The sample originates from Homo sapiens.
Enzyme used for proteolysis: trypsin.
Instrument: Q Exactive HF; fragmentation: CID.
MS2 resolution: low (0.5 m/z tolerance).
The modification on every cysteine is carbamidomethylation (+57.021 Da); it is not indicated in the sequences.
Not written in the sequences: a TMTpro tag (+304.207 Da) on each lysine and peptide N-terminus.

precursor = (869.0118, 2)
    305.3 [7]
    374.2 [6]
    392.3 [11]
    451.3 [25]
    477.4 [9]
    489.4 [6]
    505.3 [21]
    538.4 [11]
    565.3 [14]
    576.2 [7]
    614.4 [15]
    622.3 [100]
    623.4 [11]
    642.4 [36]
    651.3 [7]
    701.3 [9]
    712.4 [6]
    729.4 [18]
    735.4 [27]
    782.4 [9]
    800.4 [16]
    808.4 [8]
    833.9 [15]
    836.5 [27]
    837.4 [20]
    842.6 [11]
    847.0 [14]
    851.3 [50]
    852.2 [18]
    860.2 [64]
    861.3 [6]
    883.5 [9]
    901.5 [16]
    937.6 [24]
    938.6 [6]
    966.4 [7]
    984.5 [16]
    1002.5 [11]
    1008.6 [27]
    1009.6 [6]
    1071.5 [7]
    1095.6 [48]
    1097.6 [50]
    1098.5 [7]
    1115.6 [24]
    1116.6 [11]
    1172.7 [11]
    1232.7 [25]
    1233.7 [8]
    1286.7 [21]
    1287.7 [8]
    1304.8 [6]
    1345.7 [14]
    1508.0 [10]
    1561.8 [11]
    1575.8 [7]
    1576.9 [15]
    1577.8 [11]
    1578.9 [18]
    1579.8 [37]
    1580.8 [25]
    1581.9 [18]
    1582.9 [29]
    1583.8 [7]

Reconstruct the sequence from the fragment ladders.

The precursor ion (m/z 869.0118, charge 2+) has a neutral mass of 1736.009 Da.

From a start of water plus a proton (19.018), the y ions read from the C-terminal end:
y1 451.3: +432.3 = K(+304.21)
y2 565.3: +114.0 = N
y3 622.3: +57.0 = G
y4 735.4: +113.1 = L/I
y5 836.5: +101.1 = T
y6 937.6: +101.1 = T
y7 1008.6: +71.0 = A
y8 1095.6: +87.0 = S
y9 1232.7: +137.1 = H
y10 1345.7: +113.0 = L/I
Gap between the last y ion and the whole peptide (MH+): 391.3 = S with the terminal +304.21

Stepping through the b ions from the N-terminus, beginning from a proton (1.007):
b1 392.3: +391.3 = S with the terminal +304.21
b2 505.3: +113.0 = L/I
b3 642.4: +137.1 = H
b4 729.4: +87.0 = S
b5 800.4: +71.0 = A
b6 901.5: +101.1 = T
b7 1002.5: +101.0 = T
b8 1115.6: +113.1 = L/I
b9 1172.7: +57.1 = G
b10 1286.7: +114.0 = N
(MH+ - H2O) less the final b ion: 432.3 = K(+304.21)

It matches SLHSATTIGNK, which is 1736.008 Da by calculation. These steps cannot tell L from I.

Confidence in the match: secure
Assignments:
  392.3 b(1)
  451.3 y(1)
  477.4 a(2)
  505.3 b(2)
  565.3 y(2)
  614.4 a(3)
  622.3 y(3)
  623.4 y(3) isotope
  642.4 b(3)
  701.3 a(4)
  712.4 b(4)-NH3
  729.4 b(4)
  735.4 y(4)
  782.4 b(5)-H2O
  800.4 b(5)
  836.5 y(5)
  860.2 p-H2O 2+
  883.5 b(6)-H2O
  901.5 b(6)
  937.6 y(6)
  938.6 y(6) isotope
  984.5 b(7)-H2O
  1002.5 b(7)
  1008.6 y(7)
  1009.6 y(7) isotope
  1095.6 y(8)
  1097.6 b(8)-H2O
  1098.5 b(8)-H2O isotope
  1115.6 b(8)
  1116.6 b(8) isotope
  1172.7 b(9)
  1232.7 y(9)
  1233.7 y(9) isotope
  1286.7 b(10)
  1287.7 b(10) isotope
  1345.7 y(10)